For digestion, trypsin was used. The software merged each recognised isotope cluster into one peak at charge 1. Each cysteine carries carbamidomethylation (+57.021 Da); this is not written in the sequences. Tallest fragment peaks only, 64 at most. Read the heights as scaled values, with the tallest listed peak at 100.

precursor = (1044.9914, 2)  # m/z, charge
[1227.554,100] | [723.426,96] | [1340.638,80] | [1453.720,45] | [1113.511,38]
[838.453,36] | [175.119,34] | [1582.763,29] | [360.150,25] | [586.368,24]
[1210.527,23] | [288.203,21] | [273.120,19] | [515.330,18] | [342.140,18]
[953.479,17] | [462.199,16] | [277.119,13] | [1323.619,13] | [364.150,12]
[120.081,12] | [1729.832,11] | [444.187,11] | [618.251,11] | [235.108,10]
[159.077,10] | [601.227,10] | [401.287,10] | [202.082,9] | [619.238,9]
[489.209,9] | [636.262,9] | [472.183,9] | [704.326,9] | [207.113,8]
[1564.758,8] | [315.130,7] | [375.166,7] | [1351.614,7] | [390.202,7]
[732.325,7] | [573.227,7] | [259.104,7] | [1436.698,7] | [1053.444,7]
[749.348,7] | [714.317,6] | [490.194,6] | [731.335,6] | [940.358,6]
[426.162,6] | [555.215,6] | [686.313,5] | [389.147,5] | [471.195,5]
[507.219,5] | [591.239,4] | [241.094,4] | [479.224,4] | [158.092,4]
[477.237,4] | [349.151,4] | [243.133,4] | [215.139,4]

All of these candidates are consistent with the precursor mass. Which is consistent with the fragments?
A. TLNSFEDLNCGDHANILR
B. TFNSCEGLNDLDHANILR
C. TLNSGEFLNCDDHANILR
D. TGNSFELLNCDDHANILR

Candidate D. Compare the matched b and y ions: 8 for A, 7 for B, 13 for C and 20 for D.

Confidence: secure, 99%
Peak labels:
- imm F, 120.081
- y1-NH3, 158.092
- b2, 159.077
- y1, 175.119
- int(NS), 202.082
- int(SF-CO), 207.113
- int(EL-CO), 215.139
- int(SF), 235.108
- int(GNS-H2O), 241.094
- int(EL), 243.133
- int(GNS), 259.104
- b3, 273.120
- int(FE), 277.119
- y2, 288.203
- b4-H2O, 342.140
- int(NSF), 349.151
- b4, 360.150
- int(SFE), 364.150
- int(FEL), 390.202
- y3, 401.287
- int(SFEL), 477.237
- a5, 479.224
- b5-H2O, 489.209
- b5-NH3, 490.194
- b5, 507.219
- y4, 515.330
- y5, 586.368
- b6-H2O, 618.251
- b6-NH3, 619.238
- b6, 636.262
- y6, 723.426
- b7-H2O, 731.335
- b7-NH3, 732.325
- b7, 749.348
- y7, 838.453
- y8, 953.479
- y9, 1113.511
- y10-NH3, 1210.527
- y10, 1227.554
- y11-NH3, 1323.619
- y11, 1340.638
- y12-NH3, 1436.698
- y12, 1453.720
- y13-H2O, 1564.758
- y13, 1582.763
- y14, 1729.832